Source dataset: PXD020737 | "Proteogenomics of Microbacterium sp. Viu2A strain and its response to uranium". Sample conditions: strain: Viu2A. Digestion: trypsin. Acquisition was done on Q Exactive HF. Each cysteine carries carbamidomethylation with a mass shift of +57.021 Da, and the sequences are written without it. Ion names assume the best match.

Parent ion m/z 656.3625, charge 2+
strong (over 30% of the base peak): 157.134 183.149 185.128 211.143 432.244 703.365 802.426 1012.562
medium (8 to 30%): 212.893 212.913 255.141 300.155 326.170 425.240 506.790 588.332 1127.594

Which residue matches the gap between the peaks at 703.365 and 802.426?
The separation is 99.061, consistent with valine (V) at residue mass 99.068.

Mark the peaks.
y4 432.244, y6 +GV 588.332, y7 +D 703.365, y8 +V 802.426, y10 +PL 1012.562, y10(2+) 506.790, y11 +D 1127.594, b2 +AL 185.128, b3 +D 300.155, a2 157.134, internal PL-CO 183.149, internal PL 211.143, internal LDP 326.170, internal DPLV 425.240

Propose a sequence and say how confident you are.
1. ALDPLVDGVPSTK (0.99)

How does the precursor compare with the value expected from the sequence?
Theoretical m/z 656.3614; mass error +1.7 ppm.

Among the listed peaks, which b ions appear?
b2 and b3.

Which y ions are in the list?
y4, y6, y7, y8, y10 and y11.